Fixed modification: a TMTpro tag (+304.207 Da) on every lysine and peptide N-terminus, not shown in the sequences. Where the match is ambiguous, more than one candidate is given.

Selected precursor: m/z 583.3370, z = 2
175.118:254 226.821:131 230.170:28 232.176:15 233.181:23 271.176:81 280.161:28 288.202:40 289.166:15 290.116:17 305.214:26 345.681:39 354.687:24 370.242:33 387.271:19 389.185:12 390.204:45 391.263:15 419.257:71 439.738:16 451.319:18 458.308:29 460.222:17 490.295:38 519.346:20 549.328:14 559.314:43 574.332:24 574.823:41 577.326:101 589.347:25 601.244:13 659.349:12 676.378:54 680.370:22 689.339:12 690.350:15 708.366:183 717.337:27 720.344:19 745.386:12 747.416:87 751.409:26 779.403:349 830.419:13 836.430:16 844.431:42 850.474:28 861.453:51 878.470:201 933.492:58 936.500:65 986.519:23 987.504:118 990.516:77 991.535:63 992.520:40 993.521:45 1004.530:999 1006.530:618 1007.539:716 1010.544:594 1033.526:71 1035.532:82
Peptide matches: {"NASMAVLR": 0.99}
Formula: C43[13C]7H89N13[15N]2O14S | Mass error: -1.3 ppm | Bond coverage: 7 of 7 | Stretches of unproven order: none
Annotation:
175.118 254 y1
226.821 131 none
230.170 28 none
232.176 15 none
233.181 23 none
271.176 81 y2-NH3
280.161 28 none
288.202 40 y2
289.166 15 none
290.116 17 int ASM
305.214 26 intact tag
345.681 39 none
354.687 24 none
370.242 33 y3-NH3
387.271 19 y3
389.185 12 int SMAV
390.204 45 none
391.263 15 a1
419.257 71 b1
439.738 16 none
451.319 18 none
458.308 29 y4
460.222 17 none
490.295 38 b2
519.346 20 none
549.328 14 a3
559.314 43 b3-H2O
574.332 24 parent-H2O++
574.823 41 parent-NH3++
577.326 101 b3
589.347 25 y5
601.244 13 none
659.349 12 y6-NH3
676.378 54 y6
680.370 22 a4
689.339 12 none
690.350 15 b4-H2O
708.366 183 b4
717.337 27 none
720.344 19 none
745.386 12 none
747.416 87 y7
751.409 26 a5
779.403 349 b5
830.419 13 none
836.430 16 none
844.431 42 none
850.474 28 a6
861.453 51 none
878.470 201 b6
933.492 58 none
936.500 65 none
986.519 23 none
987.504 118 none
990.516 77 none
991.535 63 none
992.520 40 none
993.521 45 none
1004.530 999 none
1006.530 618 none
1007.539 716 none
1010.544 594 none
1033.526 71 none
1035.532 82 none

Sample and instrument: The proteins were cleaved with trypsin. For these measurements the instrument was Orbitrap Fusion Lumos.